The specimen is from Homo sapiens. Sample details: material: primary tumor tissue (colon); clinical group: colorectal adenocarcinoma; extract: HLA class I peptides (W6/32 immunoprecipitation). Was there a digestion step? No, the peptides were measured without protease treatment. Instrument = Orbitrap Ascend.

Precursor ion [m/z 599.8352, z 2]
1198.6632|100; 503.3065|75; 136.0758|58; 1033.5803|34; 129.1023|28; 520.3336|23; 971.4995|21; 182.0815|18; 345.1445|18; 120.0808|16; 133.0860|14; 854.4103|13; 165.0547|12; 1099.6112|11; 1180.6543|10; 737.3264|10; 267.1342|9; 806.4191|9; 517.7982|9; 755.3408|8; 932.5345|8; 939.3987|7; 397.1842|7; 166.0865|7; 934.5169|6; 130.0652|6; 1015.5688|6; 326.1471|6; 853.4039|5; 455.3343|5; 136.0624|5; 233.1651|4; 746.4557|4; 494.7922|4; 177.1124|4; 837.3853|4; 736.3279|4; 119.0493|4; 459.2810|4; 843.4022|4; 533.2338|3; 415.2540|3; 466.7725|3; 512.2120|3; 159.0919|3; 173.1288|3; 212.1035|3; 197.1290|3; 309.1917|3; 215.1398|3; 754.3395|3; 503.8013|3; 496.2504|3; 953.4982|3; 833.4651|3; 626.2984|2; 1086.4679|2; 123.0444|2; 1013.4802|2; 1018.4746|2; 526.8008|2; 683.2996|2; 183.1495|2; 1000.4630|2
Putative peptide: VKKKFDWTF
Probability: 0.99
Also possible: none found
Mods: none
Chemical formula: C60H87N13O13
Monoisotopic mass: 1197.6546 Da
Explained intensity: 33%
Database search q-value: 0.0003
Protein: Proteasome subunit alpha type-6 (PSMA6, P60900)
Residues: 183-191
Protein's organism: Homo sapiens
Precursor neutral mass: 1197.656 Da
Annotated peaks: 120.08 = immonium F, 159.09 = immonium W, 166.09 = y1, 267.13 = y2, 466.77 = b7++, 746.46 = b6, 843.40 = y6, 932.53 = b7, 953.50 = y7-H2O, 971.50 = y7, 1015.57 = b8-H2O, 1033.58 = b8, 1198.66 = precursor